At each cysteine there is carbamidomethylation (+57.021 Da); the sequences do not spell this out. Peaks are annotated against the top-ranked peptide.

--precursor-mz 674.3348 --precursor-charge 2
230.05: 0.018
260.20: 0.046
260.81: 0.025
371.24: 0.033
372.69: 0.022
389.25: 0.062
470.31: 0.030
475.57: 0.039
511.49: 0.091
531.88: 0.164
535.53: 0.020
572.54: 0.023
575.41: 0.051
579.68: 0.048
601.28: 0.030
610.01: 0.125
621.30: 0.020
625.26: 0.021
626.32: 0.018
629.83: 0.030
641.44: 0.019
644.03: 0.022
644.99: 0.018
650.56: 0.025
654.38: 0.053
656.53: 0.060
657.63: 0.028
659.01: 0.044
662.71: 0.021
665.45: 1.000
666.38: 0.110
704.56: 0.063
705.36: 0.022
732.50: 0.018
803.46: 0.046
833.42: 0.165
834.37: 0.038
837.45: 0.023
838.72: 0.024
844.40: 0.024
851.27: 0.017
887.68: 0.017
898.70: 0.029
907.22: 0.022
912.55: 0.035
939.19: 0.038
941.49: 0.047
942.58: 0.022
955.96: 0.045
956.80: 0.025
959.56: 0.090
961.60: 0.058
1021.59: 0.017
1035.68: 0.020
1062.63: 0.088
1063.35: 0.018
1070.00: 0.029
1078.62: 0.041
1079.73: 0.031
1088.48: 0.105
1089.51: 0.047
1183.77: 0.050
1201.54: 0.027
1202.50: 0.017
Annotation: 260.20 y2+ | 389.25 y3+ | 575.41 y5+ | 704.56 y6+ | 833.42 y7+ | 961.60 y8+ | 1062.63 y9+ | 531.88 y9++ | 610.01 y11++ | 844.40 b8+ | 959.56 b9+ | 1088.48 b10+ | 371.24 y3-H2O+ | 941.49 b9-H2O+ | 1183.77 b11-H2O+ | 665.45 prec-H2O++ | 834.37 y7+ M+1 | 1089.51 b10+ M+1
Ranking:
  EGVTKEEADEIK | confident
PTMs: none; Molecular formula: C56H94N14O24; Calculated monoisotopic mass: 1346.6565 Da; Intensity explained: 61%; Bonds covered: 9 of 11; Organism: Eubacterium limosum; Order taken from the database: G2-V3, I11-K12

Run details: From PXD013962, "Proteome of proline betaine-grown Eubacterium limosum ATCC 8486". The biological material was derived from Eubacterium limosum. Experimental condition: strain: ATCC 8486; material: cells; medium: defined medium with 50 mM proline betaine; treatment: growth substrate proline betaine. Protein cleavage by trypsin. For these measurements the instrument was Orbitrap Fusion. Fragments were measured at unit resolution, so match them within 0.5 m/z.